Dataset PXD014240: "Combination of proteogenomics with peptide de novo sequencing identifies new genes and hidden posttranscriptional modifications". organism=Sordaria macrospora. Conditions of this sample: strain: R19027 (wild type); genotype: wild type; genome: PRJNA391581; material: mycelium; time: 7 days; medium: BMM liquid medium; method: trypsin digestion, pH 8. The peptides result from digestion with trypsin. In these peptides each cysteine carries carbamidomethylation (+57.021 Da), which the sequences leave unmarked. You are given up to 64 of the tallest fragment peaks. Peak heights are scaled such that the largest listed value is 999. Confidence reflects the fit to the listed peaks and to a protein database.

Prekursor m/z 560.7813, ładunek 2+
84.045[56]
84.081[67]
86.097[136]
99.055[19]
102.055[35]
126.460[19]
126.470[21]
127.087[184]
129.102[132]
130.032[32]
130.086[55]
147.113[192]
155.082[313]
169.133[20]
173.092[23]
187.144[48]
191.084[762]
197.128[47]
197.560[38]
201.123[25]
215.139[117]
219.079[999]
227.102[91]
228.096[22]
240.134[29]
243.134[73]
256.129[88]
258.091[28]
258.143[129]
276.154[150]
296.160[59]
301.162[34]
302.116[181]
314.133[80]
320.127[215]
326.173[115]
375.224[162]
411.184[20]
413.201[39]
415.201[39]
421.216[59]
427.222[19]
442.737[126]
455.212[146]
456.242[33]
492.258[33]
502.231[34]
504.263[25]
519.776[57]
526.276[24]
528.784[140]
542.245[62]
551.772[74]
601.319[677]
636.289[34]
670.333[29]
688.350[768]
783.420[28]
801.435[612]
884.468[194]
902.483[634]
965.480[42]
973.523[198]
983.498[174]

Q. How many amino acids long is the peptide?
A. The peptide has 10 residues.

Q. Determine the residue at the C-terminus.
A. Lysine, symbol K.

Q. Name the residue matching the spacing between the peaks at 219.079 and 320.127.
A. Difference 101.048, in line with threonine (T) (residue mass 101.048).

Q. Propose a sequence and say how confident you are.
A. M[Oxidation]ATLSPEVEK
Certainty: high, 99%

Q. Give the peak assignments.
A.
147.113	y_1
276.154	y_2
375.224	y_3
504.263	y_4
601.319	y_5
301.162	y_5^2+
688.350	y_6
801.435	y_7
902.483	y_8
973.523	y_9
219.079	b_2
320.127	b_3
129.102	y_1-H2O
130.086	y_1-NH3
258.143	y_2-H2O
670.333	y_6-H2O
783.420	y_7-H2O
884.468	y_8-H2O
442.737	y_8-H2O^2+
155.082	b_2-CH4SO
256.129	b_3-CH4SO
302.116	b_3-H2O
415.201	b_4-H2O
456.242	b_5-CH4SO
502.231	b_5-H2O
191.084	a_2
528.784	precursor-CH4SO^2+
551.772	precursor-H2O^2+
173.092	internal AT
187.144	internal TL-CO
197.128	internal TL-H2O
201.123	internal LS
215.139	internal TL
227.102	internal PE
314.133	internal SPE
326.173	internal PEV
413.201	internal SPEV
427.222	internal LSPE
455.212	internal PEVE
84.045	imm E-H2O
84.081	imm K-NH3
86.097	imm L/I
102.055	imm E